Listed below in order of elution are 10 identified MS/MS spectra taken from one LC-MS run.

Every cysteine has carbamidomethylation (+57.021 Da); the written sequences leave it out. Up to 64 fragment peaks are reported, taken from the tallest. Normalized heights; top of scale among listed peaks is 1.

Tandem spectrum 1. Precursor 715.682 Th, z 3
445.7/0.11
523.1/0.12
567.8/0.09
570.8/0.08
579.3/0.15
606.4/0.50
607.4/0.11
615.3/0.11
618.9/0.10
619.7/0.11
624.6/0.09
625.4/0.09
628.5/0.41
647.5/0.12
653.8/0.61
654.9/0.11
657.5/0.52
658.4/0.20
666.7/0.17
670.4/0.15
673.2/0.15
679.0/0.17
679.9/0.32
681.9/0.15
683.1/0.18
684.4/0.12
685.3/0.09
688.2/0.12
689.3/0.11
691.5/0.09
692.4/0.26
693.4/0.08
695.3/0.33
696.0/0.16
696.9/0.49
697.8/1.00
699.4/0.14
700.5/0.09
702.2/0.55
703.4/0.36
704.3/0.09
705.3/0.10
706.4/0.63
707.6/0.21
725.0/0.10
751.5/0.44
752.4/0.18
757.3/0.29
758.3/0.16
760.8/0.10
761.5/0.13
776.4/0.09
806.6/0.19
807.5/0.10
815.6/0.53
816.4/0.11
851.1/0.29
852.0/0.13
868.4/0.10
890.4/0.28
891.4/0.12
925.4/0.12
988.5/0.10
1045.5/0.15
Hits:
1. ADSHDVHGAPLGPDETAATRK | high, 90%
Mods: none
Residues whose order the peaks leave open: A1-D2, S3-A9, P10-L11, P13-D14, T16-K21
Peak annotations: 579.3 b12^2 or y17^3, 628.5 y12^2, 647.5 y6, 653.8 y19^3, 776.4 y7, 890.4 b9, 988.5 y9, 1045.5 y10

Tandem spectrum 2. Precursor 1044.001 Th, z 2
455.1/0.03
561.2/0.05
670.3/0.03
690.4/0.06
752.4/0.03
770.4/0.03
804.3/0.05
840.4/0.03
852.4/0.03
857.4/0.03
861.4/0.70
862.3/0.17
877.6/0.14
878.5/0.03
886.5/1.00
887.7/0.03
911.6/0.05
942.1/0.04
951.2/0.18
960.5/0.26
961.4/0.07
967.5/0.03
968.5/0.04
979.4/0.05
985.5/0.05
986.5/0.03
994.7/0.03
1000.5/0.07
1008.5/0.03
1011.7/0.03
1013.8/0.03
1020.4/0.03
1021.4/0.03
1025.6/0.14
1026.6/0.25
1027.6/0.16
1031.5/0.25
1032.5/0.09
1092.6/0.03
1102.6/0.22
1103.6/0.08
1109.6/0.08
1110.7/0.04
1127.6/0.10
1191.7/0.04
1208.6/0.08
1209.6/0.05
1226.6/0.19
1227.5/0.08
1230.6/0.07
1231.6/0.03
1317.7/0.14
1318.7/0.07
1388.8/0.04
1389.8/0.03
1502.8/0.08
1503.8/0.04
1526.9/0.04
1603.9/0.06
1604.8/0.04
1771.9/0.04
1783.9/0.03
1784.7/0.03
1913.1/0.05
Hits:
1. SVEPATNASQAAVGNESAVER | very high, 99%
Mods: none
Residues whose order the peaks leave open: P4-A5, S17-V19, E20-R21
Peak annotations: 561.2 y5, 690.4 y6, 752.4 b8-H2O, 770.4 b8, 804.3 y7, 840.4 b9-NH3, 857.4 b9, 861.4 y8, 862.3 y8 13C, 877.6 y18-H2O^2, 886.5 y18^2, 951.2 y19^2, 960.5 y9, 961.4 y9 13C, 967.5 b10-H2O, 968.5 b10-NH3, 985.5 b10, 986.5 b10 13C, 1000.5 y20^2, 1031.5 y10, 1032.5 y10 13C, 1102.6 y11, 1103.6 y11 13C, 1109.6 b12-H2O, 1127.6 b12, 1208.6 b13-H2O, 1226.6 b13, 1227.5 b13 13C, 1230.6 y12, 1231.6 y12 13C, 1317.7 y13, 1318.7 y13 13C, 1388.8 y14, 1389.8 y14 13C, 1502.8 y15, 1503.8 y15 13C, 1526.9 b16, 1603.9 y16, 1604.8 y16 13C, 1771.9 y18, 1783.9 b19, 1784.7 b19 13C

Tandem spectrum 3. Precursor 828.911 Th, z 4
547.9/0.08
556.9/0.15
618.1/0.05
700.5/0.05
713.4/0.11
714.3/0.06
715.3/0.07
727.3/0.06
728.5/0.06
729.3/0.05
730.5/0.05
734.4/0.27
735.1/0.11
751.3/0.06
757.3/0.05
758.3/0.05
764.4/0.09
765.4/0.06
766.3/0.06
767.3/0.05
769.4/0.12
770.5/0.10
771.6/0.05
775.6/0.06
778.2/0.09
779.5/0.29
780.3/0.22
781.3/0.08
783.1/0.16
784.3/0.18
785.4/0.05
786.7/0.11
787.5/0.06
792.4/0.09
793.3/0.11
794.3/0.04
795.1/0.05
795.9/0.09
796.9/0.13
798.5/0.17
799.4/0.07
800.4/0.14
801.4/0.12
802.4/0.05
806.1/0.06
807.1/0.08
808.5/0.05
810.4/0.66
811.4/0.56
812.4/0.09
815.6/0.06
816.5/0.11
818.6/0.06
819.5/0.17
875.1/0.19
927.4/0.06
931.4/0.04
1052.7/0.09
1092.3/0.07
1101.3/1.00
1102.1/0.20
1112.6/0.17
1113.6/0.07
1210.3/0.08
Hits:
1. ARKPEQLASMPGGGAIGAAGGHQSGVEASSGSFSR | high, 90%
Mods: none
Residues whose order the peaks leave open: A1-A8, G12-A15, G17-A18, A19-V26, S29-R35
Peak annotations: 556.9 b10^2, 727.3 y7, 778.2 y26^3, 783.1 b16^2, 798.5 y8, 799.4 y8 13C, 810.4 y17^2, 875.1 y19^2, 927.4 y9, 931.4 y20^2, 1052.7 y24^2, 1101.3 y25^2, 1112.6 b10, 1113.6 b10 13C, 1210.3 y27^2

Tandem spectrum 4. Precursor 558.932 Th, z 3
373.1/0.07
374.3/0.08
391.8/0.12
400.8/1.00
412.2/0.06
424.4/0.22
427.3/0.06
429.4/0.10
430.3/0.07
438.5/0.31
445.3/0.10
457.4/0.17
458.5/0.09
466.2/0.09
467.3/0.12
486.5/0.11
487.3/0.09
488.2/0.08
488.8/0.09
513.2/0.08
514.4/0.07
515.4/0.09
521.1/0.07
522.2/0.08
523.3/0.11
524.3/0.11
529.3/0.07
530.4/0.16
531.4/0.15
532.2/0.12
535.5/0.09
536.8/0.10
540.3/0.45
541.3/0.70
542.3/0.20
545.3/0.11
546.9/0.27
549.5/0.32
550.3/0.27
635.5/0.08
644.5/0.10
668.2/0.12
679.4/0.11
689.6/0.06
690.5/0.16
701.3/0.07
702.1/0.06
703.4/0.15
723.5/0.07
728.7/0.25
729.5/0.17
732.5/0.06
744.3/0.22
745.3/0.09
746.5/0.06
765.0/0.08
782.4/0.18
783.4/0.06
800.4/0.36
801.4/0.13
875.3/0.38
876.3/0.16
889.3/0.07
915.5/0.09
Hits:
1. ADSHFADMPSLQVEK | very high, 99%
Mods: none
Residues whose order the peaks leave open: A1-S3, H4-D7, L11-E14
Peak annotations: 400.8 y7^2, 438.5 b8^2, 466.2 y8^2, 530.4 b10^2, 540.3 b5-H2O, 701.3 y12^2, 703.4 y6, 744.3 b7, 745.3 b7 13C, 765.0 b14^2, 800.4 y7, 801.4 y7 13C, 875.3 b8, 876.3 b8 13C

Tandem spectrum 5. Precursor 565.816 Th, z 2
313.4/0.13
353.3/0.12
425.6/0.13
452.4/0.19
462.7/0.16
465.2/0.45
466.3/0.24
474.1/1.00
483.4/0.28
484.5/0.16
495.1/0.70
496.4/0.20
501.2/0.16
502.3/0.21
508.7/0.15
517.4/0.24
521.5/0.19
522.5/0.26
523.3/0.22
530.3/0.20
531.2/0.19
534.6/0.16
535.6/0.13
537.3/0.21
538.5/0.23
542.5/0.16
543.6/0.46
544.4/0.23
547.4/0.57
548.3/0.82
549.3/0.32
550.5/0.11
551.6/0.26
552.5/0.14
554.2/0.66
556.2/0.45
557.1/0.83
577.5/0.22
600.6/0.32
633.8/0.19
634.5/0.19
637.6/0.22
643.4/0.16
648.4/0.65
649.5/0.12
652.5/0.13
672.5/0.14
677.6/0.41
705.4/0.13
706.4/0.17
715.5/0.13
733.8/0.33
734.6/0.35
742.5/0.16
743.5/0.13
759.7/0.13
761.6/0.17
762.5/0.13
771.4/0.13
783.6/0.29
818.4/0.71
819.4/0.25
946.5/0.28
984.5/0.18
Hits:
1. ALQGLMQELK | very high, 99%
Mods: none
Residues whose order the peaks leave open: A1-L2, E8-L9
Peak annotations: 313.4 b3, 353.3 b4-NH3, 474.1 y8^2, 483.4 b5, 517.4 y4, 557.1 parent-H2O^2, 648.4 y5, 649.5 y5 13C, 742.5 b7, 761.6 y6, 818.4 y7, 819.4 y7 13C, 946.5 y8, 984.5 b9

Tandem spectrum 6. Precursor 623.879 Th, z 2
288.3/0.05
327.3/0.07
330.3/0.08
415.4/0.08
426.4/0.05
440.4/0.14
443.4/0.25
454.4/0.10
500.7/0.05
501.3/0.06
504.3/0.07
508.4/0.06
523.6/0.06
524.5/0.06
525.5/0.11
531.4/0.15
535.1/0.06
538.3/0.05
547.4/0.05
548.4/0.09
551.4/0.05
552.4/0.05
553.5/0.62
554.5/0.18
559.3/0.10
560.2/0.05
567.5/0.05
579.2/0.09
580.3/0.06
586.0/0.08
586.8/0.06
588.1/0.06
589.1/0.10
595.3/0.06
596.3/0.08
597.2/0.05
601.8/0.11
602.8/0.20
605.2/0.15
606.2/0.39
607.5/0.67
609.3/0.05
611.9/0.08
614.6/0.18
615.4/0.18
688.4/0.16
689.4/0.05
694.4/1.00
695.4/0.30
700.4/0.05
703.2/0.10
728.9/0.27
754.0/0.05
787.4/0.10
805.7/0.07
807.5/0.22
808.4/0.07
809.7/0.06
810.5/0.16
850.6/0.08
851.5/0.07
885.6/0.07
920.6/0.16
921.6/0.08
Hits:
1. AVGVILPPPDIR | very high, 99%
Mods: none
Residues whose order the peaks leave open: A1-V4, P7-D10, I11-R12
Peak annotations: 288.3 y2, 327.3 b4, 440.4 b5, 553.5 b6, 554.5 b6 13C, 694.4 y6, 695.4 y6 13C, 807.5 y7, 808.4 y7 13C, 920.6 y8, 921.6 y8 13C

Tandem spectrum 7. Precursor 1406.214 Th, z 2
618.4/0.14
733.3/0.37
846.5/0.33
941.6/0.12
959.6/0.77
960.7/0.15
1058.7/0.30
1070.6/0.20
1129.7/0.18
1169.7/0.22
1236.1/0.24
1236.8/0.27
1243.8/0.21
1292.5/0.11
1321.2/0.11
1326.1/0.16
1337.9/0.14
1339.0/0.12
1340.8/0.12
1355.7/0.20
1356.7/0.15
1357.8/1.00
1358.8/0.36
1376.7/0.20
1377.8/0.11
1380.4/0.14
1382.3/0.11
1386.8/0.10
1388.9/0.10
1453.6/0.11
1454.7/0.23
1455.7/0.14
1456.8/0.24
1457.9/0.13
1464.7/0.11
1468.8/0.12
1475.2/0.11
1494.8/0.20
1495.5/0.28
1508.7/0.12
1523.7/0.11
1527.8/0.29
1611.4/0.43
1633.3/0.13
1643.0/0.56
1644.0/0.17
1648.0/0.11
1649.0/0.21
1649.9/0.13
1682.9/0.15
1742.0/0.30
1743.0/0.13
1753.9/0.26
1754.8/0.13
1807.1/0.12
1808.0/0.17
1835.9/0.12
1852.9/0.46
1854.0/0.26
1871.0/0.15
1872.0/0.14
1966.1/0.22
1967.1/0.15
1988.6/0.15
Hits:
1. AFAYVEFLEVDAVNNAVLLDNSELR | very high, 99%
Mods: none
Residues whose order the peaks leave open: A1-L8, N21-R25
Peak annotations: 618.4 y5, 733.3 y6, 846.5 y7, 941.6 b8, 959.6 y8, 960.7 y8 13C, 1058.7 y9, 1070.6 b9, 1129.7 y10, 1169.7 b10, 1243.8 y11, 1355.7 b12, 1356.7 b12 13C, 1357.8 y12, 1358.8 y12 13C, 1454.7 b13, 1455.7 b13 13C, 1456.8 y13, 1457.9 y13 13C, 1527.8 y14, 1643.0 y15, 1644.0 y15 13C, 1682.9 b15, 1742.0 y16, 1743.0 y16 13C, 1753.9 b16, 1754.8 b16 13C, 1835.9 b17-NH3, 1852.9 b17, 1871.0 y17, 1872.0 y17 13C, 1966.1 b18

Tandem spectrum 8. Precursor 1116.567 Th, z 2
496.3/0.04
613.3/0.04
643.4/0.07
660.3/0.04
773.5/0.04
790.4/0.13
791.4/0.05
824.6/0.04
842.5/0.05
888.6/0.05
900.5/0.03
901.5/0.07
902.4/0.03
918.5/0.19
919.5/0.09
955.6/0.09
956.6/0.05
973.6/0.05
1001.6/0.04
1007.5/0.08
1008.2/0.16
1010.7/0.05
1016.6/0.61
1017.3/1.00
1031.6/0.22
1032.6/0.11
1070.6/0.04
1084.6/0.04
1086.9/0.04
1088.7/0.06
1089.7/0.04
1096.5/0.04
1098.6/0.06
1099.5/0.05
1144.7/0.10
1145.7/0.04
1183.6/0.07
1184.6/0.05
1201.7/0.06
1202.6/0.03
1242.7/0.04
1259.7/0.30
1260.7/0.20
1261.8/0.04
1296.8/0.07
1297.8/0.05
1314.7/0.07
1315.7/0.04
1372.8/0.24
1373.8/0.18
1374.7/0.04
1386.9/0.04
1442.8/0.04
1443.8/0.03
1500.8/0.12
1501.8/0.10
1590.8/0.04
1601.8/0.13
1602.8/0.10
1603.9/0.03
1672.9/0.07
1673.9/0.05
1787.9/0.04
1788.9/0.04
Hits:
1. SLPFDATQLDIIQFFDAYK | very high, 99%
Mods: none
Residues whose order the peaks leave open: S1-L2, P3-F4, D16-K19
Peak annotations: 496.3 y4, 613.3 b6-H2O, 643.4 y5, 773.5 y6-NH3, 790.4 y6, 791.4 y6 13C, 842.5 b8-H2O, 900.5 y7-H2O, 901.5 y7-NH3, 902.4 y7-NH3 13C, 918.5 y7, 919.5 y7 13C, 955.6 b9-H2O, 973.6 b9, 1016.6 y17^2, 1031.6 y8, 1032.6 y8 13C, 1070.6 b10-H2O, 1088.7 b10, 1089.7 b10 13C, 1144.7 y9, 1145.7 y9 13C, 1183.6 b11-H2O, 1201.7 b11, 1202.6 b11 13C, 1242.7 y10-NH3, 1259.7 y10, 1260.7 y10 13C, 1296.8 b12-H2O, 1314.7 b12, 1315.7 b12 13C, 1372.8 y11, 1373.8 y11 13C, 1442.8 b13, 1443.8 b13 13C, 1500.8 y12, 1501.8 y12 13C, 1601.8 y13, 1602.8 y13 13C, 1672.9 y14, 1673.9 y14 13C, 1787.9 y15, 1788.9 y15 13C

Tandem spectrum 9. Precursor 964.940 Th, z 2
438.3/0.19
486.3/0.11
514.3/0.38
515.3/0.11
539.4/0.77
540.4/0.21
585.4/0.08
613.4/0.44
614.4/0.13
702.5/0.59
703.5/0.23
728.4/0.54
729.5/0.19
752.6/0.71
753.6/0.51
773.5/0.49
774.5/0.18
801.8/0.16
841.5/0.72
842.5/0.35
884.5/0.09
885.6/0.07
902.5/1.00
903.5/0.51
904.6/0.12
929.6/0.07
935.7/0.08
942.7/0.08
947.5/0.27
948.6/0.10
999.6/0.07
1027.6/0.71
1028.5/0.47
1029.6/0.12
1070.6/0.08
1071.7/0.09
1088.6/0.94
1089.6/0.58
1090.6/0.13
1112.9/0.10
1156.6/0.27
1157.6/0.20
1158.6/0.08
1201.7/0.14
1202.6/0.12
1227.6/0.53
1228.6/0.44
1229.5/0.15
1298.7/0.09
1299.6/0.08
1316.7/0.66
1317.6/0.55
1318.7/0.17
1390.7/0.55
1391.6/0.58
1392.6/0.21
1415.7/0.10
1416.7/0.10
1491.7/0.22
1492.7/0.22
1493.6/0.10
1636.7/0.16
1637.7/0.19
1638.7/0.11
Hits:
1. (-17.03)-QSEWVDLWEAYTYQK | very high, 99%
Mods: cyclisation to pyroglutamate on the N-terminus
Residues whose order the peaks leave open: Q1-E3, Y13-K15
Peak annotations: 438.3 y3, 486.3 a4, 514.3 b4, 515.3 b4 13C, 539.4 y4, 540.4 y4 13C, 585.4 a5, 613.4 b5, 614.4 b5 13C, 702.5 y5, 703.5 y5 13C, 728.4 b6, 729.5 b6 13C, 773.5 y6, 774.5 y6 13C, 801.8 y12^2, 841.5 b7, 842.5 b7 13C, 884.5 y7-H2O, 902.5 y7, 903.5 y7 13C, 999.6 a8, 1027.6 b8, 1028.5 b8 13C, 1070.6 y8-H2O, 1071.7 y8-NH3, 1088.6 y8, 1089.6 y8 13C, 1156.6 b9, 1157.6 b9 13C, 1201.7 y9, 1202.6 y9 13C, 1227.6 b10, 1228.6 b10 13C, 1298.7 y10-H2O, 1316.7 y10, 1317.6 y10 13C, 1390.7 b11, 1391.6 b11 13C, 1415.7 y11, 1416.7 y11 13C, 1491.7 b12, 1492.7 b12 13C, 1637.7 b13-NH3, 1638.7 b13-NH3 13C

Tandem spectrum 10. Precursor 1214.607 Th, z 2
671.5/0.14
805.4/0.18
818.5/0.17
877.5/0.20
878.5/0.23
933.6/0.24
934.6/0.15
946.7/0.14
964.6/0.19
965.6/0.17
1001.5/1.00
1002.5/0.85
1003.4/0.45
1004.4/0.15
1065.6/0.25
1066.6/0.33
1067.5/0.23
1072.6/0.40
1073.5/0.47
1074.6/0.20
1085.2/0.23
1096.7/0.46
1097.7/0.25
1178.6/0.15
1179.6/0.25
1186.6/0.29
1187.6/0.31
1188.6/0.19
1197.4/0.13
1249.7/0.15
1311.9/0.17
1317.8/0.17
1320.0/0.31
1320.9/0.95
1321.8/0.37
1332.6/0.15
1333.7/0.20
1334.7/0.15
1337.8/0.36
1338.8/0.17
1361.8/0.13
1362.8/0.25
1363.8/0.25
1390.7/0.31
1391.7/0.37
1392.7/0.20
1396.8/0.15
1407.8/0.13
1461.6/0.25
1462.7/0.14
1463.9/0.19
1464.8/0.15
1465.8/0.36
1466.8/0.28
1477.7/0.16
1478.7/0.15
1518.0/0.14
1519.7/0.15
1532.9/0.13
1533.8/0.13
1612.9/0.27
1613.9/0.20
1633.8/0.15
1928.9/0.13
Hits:
1. VTYSSDYFQQLYDFAVQLIK | high, 90%
Mods: none
Residues whose order the peaks leave open: V1-Y7, Q10-L11, A15-K20
Peak annotations: 671.5 y6, 818.5 y7, 933.6 y8, 934.6 y8 13C, 1073.5 b9-H2O, 1096.7 y9, 1097.7 y9 13C, 1332.6 b11, 1337.8 y11, 1338.8 y11 13C, 1465.8 y12, 1466.8 y12 13C, 1477.7 b12-H2O, 1612.9 y13, 1613.9 y13 13C

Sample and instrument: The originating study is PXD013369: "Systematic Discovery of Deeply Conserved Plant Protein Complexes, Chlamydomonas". Taxonomy: Chlamydomonas reinhardtii. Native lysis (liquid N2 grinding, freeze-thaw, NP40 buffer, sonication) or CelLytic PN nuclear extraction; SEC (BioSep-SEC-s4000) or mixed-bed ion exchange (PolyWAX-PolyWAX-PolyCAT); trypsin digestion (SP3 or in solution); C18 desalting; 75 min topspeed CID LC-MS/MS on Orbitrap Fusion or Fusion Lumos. Conditions of this sample: run type: fraction series; material: whole cells; fraction: 50. Proteolytic enzyme: trypsin. Fragmentation method: CID. The fragment scans are low resolution (about ±0.5 m/z).